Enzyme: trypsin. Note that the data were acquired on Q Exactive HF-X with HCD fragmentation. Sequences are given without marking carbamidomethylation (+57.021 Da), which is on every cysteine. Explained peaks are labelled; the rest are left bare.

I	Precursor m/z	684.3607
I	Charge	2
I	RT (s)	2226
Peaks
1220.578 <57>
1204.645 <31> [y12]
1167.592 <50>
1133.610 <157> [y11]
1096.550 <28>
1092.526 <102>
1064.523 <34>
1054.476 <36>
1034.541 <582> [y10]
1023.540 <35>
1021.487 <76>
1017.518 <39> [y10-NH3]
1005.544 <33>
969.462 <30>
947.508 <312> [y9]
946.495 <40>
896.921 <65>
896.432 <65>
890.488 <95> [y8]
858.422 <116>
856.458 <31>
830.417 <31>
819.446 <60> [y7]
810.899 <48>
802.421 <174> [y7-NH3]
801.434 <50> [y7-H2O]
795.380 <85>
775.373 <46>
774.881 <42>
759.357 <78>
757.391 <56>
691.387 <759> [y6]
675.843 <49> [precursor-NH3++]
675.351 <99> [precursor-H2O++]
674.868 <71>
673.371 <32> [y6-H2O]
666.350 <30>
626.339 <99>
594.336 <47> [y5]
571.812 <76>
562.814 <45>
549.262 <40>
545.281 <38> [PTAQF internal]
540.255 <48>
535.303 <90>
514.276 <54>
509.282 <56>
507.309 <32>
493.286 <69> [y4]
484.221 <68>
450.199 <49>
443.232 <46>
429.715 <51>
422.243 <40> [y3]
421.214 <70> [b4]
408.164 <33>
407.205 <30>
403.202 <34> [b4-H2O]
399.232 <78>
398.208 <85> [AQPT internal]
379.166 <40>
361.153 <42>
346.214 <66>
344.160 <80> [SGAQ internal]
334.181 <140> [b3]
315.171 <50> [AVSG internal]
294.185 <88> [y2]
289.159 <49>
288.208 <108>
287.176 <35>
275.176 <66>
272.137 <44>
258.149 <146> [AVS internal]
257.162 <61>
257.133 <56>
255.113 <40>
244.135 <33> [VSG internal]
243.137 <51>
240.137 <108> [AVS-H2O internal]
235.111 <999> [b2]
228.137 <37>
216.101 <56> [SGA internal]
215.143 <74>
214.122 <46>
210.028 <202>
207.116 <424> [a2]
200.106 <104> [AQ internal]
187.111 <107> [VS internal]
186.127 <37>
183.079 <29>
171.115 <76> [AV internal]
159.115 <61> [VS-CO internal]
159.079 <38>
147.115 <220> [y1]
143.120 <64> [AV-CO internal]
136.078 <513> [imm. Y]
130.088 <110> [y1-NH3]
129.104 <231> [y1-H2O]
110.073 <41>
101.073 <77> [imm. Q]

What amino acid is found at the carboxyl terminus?
K, that is, lysine.

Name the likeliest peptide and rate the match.
YAVSGAQPTAQFK - high, 99%
Apparently also in the isolation window: DRPDFQVYAQK (2+, m/z 683.85): y2 275.18, y3 346.21, b4 484.22, y4 509.28, b6 759.36, b7 858.42, b8 1021.49, b9 1092.53